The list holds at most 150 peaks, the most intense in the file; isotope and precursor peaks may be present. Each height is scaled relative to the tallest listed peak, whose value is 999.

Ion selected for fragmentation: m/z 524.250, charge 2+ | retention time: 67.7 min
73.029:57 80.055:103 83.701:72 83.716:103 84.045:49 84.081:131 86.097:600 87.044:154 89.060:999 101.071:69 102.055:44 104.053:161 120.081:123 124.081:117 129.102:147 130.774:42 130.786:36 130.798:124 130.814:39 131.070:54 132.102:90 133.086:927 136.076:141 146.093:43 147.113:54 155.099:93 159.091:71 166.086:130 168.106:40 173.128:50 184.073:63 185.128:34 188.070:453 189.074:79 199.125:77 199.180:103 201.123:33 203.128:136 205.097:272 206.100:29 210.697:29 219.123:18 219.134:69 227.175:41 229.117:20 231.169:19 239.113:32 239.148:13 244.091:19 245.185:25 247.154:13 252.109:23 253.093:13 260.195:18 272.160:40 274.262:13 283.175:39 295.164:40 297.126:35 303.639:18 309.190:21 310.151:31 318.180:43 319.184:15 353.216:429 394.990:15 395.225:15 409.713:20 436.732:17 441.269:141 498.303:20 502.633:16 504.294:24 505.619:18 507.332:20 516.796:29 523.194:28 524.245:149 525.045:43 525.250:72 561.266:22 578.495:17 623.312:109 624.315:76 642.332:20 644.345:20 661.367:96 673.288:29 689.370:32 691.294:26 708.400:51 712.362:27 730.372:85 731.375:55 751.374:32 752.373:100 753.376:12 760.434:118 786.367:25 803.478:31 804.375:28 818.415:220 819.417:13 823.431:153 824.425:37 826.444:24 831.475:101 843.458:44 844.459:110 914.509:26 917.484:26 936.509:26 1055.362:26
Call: THADVVQMF (prob. 0.90)
Calculated monoisotopic mass: 1046.4855 Da
Explained intensity: 9%
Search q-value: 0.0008
Protein: Membrane-associated guanylate kinase, WW and PDZ domain-containing protein 3 (MAGI3, Q5TCQ9)
Protein's organism: Homo sapiens
Measured neutral mass: 1046.485 Da
Peaks accounted for: 104.05 = imm M, 166.09 = y1, 120.08 = imm F, 623.31 = b6, 624.32 = b6+i, 101.07 = imm Q, 84.05 = imm Q-17, 297.13 = y2, 751.37 = b7, 239.11 = b2, 310.15 = b3

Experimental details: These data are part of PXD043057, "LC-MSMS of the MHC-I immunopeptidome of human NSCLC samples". The origin of the sample is Homo sapiens. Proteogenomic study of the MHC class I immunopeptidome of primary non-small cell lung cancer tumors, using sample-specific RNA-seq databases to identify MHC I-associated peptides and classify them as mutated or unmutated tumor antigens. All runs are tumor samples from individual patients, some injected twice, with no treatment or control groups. Recorded for this sample: material: lung tumor tissue; clinical group: non-small cell lung carcinoma; extract: MHC class I immunoprecipitation (W6/32), eluted peptides. A protease was not used on the sample before the peptides were measured. The experiment used orbitrap as its mass spectrometer.